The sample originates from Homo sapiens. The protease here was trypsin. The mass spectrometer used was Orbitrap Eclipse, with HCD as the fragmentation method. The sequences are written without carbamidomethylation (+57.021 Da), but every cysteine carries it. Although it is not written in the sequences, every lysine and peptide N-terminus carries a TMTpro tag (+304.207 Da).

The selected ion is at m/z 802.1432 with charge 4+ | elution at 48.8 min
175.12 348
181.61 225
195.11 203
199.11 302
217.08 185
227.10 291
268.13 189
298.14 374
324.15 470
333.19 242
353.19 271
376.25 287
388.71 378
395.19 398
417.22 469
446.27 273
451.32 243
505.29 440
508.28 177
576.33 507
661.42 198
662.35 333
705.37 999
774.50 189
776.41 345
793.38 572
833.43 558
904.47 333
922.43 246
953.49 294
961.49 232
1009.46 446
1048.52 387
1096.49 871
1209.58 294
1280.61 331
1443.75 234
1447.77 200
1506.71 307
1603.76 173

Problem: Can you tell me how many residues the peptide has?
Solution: Residues: 30.

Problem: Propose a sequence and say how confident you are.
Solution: AEAEAGAGSPTSTPAPPEALSSEMSELSAR, 99%

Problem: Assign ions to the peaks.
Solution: y1 (175.12), y3 (333.19), y4 (446.27), y6 (662.35), y7 (793.38), y8 (922.43), y9 (1009.46), y10 (1096.49), y11 (1209.58), y12 (1280.61), y14 (1506.71), y15 (1603.76), b1 (376.25), b2 (505.29), b3 (576.33), b4 (705.37), b5 (776.41), b6 (833.43), b7 (904.47), b8 (961.49), b9 (1048.52), internal-PP (195.11), internal-PT (199.11), internal-SE (217.08), internal-PE (227.10), internal-PEA (298.14), internal-PPE (324.15), internal-APPE (395.19), internal-PPEAL (508.28)

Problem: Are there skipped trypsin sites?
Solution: Missed cleavages: none.

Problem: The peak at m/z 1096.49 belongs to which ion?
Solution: m/z 1096.49, ion y10, the last 10 residues (SSEMSELSAR), charge 1+.

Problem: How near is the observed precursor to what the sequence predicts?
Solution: From the calculated m/z, 802.1427, an error of +0.6 ppm follows.